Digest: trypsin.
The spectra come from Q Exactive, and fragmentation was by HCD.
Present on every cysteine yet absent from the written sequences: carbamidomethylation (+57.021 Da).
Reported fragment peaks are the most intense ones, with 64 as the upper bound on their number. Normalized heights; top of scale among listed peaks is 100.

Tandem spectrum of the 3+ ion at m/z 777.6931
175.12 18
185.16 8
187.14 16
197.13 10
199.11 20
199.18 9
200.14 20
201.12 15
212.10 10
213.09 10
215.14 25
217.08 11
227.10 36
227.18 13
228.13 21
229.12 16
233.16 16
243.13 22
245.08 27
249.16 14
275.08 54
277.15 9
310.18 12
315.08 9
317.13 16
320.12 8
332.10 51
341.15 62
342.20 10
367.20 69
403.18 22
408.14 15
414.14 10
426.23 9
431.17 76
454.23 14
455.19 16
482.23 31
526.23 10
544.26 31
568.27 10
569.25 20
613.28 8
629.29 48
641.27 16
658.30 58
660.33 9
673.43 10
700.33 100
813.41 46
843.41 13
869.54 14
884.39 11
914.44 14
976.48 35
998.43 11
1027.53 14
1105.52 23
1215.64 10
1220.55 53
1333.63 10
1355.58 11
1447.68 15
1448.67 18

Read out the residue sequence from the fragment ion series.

From precursor m/z 777.6931 and charge 3+, the neutral mass comes to 2330.057 Da.

From a start of water plus a proton (19.018), the y ions read from the C-terminal end:
y2 310.18: +291.16 = possibly K + Y (order not shown)
y3 367.20: +57.02 = G
y4 482.23: +115.03 = D
y5 629.29: +147.06 = F
y6 700.33: +71.04 = A
y7 813.41: +113.08 = L/I
y8 976.48: +163.07 = Y
y9 1105.52: +129.04 = E
y10 1220.55: +115.03 = D
y11 1333.63: +113.08 = L/I
y12 1447.68: +114.05 = N
Whole peptide (MH+) minus the last y ion: 883.38 = a gap, left open

Here is the b series, read from the N-terminus and starting from a proton (1.007):
b2 275.08: +274.07 = possibly C(+57.02) + N (order not shown)
b3 332.10: +57.02 = G
b4 431.17: +99.07 = V
b5 544.26: +113.09 = L/I
b6 658.30: +114.04 = N
b8 884.39: +226.09 = possibly E + P (order not shown)
b9 998.43: +114.04 = N
b(n) 1355.58: +357.15 = a gap, left open

That gives <gap 274.07>GVLN<gap 226.09>NLDEYLAFDG<gap 291.16>; these steps do not settle the rest. L is written for L/I.

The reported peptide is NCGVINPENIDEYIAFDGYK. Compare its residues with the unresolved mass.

274.07 Da is NC[Carbamidomethyl], whose residues add up to 274.074.
226.09 Da is PE, whose residues add up to 226.095.
291.16 Da is YK, whose residues add up to 291.158.
Its calculated mass is 2330.053 Da, and the precursor gives 2330.057.

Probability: 99%
What each peak is: 199.11 int(PE-CO), 200.14 int(IN-CO), 201.12 int(ID-CO), 212.10 int(NP), 217.08 int(DE-CO), 227.10 int(PE), 228.13 int(IN), 229.12 int(ID), 245.08 int(DE), 249.16 int(YI-CO), 275.08 b(2), 277.15 int(YI), 310.18 y(2), 315.08 b(3)-NH3, 317.13 int(CGV), 320.12 int(FDG), 332.10 b(3), 341.15 int(NPE), 367.20 y(3), 403.18 a(4), 408.14 int(DEY), 414.14 b(4)-NH3, 431.17 b(4), 454.23 int(INPE), 455.19 int(NPEN), 482.23 y(4), 544.26 b(5), 569.25 int(PENID), 629.29 y(5), 641.27 b(6)-NH3, 658.30 b(6), 700.33 y(6), 813.41 y(7), 884.39 b(8), 976.48 y(8), 998.43 b(9), 1105.52 y(9), 1220.55 y(10), 1333.63 y(11), 1355.58 b(12), 1447.68 y(12), 1448.67 y(12) M+1